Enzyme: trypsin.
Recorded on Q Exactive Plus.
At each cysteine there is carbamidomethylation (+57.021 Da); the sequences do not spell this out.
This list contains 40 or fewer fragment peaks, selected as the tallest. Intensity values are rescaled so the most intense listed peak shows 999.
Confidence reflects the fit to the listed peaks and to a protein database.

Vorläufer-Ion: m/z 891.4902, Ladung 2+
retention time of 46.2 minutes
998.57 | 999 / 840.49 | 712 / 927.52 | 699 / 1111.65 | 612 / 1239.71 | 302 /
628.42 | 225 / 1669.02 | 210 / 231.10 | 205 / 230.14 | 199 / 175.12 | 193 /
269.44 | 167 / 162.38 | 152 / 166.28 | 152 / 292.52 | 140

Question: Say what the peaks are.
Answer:
175.12  y1
628.42  y5
840.49  y7
927.52  y8
998.57  y9
1111.65  y10
1239.71  y11
231.10  b2

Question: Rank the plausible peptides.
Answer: TEAGALQLASPDVQIIR, 99%

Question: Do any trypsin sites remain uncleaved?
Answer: No site was missed.

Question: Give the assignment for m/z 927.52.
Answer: That's y8 at m/z 927.52, in other words the last 8 residues (SPDVQIIR), charge 1+.

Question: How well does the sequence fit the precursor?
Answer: Theoretical m/z 891.4914; mass error -1.4 ppm.

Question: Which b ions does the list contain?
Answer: b2.